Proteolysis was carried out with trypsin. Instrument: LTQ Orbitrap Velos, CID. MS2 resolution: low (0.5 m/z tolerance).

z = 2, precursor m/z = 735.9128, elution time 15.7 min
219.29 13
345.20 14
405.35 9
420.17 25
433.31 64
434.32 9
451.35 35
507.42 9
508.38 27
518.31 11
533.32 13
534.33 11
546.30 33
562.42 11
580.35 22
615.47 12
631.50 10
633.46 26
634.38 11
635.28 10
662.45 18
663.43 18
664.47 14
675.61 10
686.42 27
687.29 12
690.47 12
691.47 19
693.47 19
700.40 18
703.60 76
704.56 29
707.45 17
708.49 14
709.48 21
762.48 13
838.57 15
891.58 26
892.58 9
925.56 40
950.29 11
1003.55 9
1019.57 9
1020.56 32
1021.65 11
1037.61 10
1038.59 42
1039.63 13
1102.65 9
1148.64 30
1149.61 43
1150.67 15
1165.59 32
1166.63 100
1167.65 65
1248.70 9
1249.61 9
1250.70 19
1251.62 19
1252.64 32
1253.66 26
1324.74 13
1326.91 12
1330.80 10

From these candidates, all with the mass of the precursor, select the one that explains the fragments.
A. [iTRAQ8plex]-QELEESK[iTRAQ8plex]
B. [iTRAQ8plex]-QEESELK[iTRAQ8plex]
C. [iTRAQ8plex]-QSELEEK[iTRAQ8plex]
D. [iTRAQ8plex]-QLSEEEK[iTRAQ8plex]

[iTRAQ8plex]-QLSEEEK[iTRAQ8plex], option D. The number of matched b and y ions is 6 for A, 7 for B, 8 for C and 13 for D.

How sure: very high, 99%
Peak labels: y1 = 451.35; y2 = 580.35; y3 = 709.48; y4 = 838.57; y5 = 925.56; y6 = 1038.59; b1 = 433.31; b2 = 546.30; b3 = 633.46; b4 = 762.48; b5 = 891.58; b6 = 1020.56; y2-H2O = 562.42; y3-H2O = 691.47; b3-H2O = 615.47; b6-NH3 = 1003.55; a1 = 405.35; a2 = 518.31; b3 iso1 = 634.38; b5 iso1 = 892.58; b6 iso1 = 1021.65; y6 iso1 = 1039.63